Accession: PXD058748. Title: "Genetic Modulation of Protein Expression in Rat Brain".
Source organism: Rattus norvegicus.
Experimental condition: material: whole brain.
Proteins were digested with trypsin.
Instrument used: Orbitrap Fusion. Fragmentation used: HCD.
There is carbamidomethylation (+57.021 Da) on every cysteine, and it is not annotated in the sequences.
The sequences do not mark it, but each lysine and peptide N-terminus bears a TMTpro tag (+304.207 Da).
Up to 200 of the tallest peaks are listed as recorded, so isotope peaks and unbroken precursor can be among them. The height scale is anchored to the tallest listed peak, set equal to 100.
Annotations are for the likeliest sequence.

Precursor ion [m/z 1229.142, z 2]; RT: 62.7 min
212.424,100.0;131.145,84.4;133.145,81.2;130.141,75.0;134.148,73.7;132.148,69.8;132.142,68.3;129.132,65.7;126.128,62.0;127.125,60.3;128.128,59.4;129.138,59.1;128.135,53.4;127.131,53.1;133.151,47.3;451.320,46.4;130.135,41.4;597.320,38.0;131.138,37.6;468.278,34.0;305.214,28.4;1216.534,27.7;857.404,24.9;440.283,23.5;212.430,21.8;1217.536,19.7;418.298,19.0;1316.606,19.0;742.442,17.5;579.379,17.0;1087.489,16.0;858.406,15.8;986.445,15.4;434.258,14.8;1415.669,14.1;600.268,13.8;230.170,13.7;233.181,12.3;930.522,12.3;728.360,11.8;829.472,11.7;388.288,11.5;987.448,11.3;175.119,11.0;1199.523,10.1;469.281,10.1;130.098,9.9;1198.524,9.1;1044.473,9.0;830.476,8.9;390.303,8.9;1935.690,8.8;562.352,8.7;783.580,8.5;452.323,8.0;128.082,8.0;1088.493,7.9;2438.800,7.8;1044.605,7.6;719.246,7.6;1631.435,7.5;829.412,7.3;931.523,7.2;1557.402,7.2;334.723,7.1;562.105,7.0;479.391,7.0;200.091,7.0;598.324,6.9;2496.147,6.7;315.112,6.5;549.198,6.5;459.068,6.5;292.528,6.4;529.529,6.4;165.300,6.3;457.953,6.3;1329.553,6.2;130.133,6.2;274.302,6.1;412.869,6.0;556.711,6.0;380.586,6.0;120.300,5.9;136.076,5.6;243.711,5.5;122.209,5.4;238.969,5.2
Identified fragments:
m/z 451.320: y1 +K
m/z 579.379: y2 +Q
m/z 742.442: y3 +Y
m/z 829.472: y4 +S
m/z 930.522: y5 +T
m/z 468.278: b1 +Y
m/z 597.320: b2 +E
m/z 728.360: b3 +M
m/z 857.404: b4 +E
m/z 986.445: b5 +E
m/z 1087.489: b6 +T
m/z 1216.534: b7 +E
m/z 562.352: y2-17
m/z 1198.524: b7-18
m/z 440.283: a1
m/z 829.412: a4
m/z 136.076: immonium Y
m/z 305.214: intact tag
m/z 126.128: tag reporter
m/z 127.125: tag reporter
m/z 127.131: tag reporter
m/z 128.128: tag reporter
m/z 128.135: tag reporter
m/z 129.132: tag reporter
m/z 129.138: tag reporter
m/z 130.133: tag reporter
m/z 130.135: tag reporter
m/z 130.141: tag reporter
m/z 131.138: tag reporter
m/z 131.145: tag reporter
m/z 132.142: tag reporter
m/z 132.148: tag reporter
m/z 133.145: tag reporter
m/z 133.151: tag reporter
m/z 134.148: tag reporter
m/z 452.323: y1 M+1
m/z 469.281: b1 M+1
m/z 598.324: b2 M+1
m/z 830.476: y4 M+1
m/z 858.406: b4 M+1
m/z 931.523: y5 M+1
m/z 987.448: b5 M+1
m/z 1088.493: b6 M+1
m/z 1199.523: b7-18 M+1
m/z 1217.536: b7 M+1
Rank 1: YEMEETEVVITSYQK, 99%
Calculated monoisotopic mass: 2456.2642 Da
Matched intensity: 75%
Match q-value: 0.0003
Protein match: Non-muscle caldesmon (Cald1, Q62736)
Location: 154-168